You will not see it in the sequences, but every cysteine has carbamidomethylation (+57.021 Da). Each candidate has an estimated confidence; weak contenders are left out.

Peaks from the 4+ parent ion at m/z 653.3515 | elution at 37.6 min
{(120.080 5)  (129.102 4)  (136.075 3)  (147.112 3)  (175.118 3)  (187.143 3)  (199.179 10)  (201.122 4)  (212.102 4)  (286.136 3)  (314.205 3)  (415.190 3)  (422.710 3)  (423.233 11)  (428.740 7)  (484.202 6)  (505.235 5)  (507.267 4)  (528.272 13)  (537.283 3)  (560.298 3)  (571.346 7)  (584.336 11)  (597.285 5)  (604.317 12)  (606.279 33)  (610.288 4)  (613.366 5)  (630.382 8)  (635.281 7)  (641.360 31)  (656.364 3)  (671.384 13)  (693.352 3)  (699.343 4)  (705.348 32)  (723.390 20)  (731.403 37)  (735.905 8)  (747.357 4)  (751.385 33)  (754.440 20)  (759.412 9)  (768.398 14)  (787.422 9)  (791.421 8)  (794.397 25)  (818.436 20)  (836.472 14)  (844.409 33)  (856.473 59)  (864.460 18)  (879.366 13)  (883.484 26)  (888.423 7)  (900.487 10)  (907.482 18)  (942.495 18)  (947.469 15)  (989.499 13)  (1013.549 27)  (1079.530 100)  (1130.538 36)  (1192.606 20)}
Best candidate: REEILLEEQEAESVELRPSLLK, 0.90
Chemical formula: C113H192N30O40; Intensity explained: 18%; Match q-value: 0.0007; Residues whose order the peaks leave open: R1-E3, E8-Q9, A11-E12, S13-S19
Labelled peaks: 129.102 is y1-H2O | 147.112 is y1 | 187.143 is y3++ | 415.190 is b3 | 528.272 is b4 | 571.346 is y10++ | 613.366 is a5 | 641.360 is b5 | 671.384 is y12++ | 735.905 is y13++ | 754.440 is b6 | 791.421 is y14-NH3++ | 864.460 is y15++ | 883.484 is b7

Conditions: The biological source of the sample is Polytomella sp. SAG 198.80. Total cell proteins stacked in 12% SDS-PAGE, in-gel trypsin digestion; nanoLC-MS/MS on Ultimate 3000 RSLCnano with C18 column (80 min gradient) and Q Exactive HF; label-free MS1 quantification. Cleaved with trypsin. Source instrument: Q Exactive HF.